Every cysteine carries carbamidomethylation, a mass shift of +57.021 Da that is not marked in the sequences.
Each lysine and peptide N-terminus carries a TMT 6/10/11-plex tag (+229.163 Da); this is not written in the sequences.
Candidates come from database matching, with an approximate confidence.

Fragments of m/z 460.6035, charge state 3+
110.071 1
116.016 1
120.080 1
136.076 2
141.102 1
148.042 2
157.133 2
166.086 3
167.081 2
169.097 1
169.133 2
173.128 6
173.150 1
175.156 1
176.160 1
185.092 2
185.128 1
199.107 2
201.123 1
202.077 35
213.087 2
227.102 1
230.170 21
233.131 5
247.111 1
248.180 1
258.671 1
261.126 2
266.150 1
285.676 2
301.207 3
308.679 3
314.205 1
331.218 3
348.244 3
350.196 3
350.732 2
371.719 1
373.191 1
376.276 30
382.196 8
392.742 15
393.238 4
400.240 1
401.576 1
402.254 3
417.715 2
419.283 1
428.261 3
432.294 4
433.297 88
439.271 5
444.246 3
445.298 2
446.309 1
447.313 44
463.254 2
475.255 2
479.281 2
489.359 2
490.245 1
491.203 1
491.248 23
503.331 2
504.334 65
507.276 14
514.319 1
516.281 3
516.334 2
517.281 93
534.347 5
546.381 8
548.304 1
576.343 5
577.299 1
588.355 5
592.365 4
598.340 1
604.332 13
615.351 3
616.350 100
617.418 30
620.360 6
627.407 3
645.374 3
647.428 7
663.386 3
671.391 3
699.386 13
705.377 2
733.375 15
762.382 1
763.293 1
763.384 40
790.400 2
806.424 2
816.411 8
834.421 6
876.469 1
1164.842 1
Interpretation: ATDVM[+15.9949]LAGK [99%]
Theoretical neutral mass: 1378.7896 Da | Backbone bonds with an ion: 8 of 8 | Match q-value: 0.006 | Neutral mass: 1378.789 Da
Fragment ions:
  157.133 internal LA-CO
  185.128 internal LA
  230.170 intact tag
  233.131 internal M[+15.9949]L-CO
  247.111 internal VM[+15.9949]
  261.126 internal M[+15.9949]L
  301.207 b1
  376.276 y1
  402.254 b2
  433.297 y2
  439.271 p-CH4SO+++
  504.334 y3
  517.281 b3
  588.355 a4
  598.340 b4-H2O
  616.350 b4
  617.418 y4
  699.386 b5-CH4SO
  763.384 b5
  876.469 b6

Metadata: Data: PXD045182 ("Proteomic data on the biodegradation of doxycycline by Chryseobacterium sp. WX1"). The sample analysed here came from Chryseobacterium sp. P567. Conditions of this sample: strain: WX1; material: cells; time: 24 h; medium: doxycycline degradation medium. The protease used was trypsin. Acquired on Orbitrap Exploris 480 with HCD.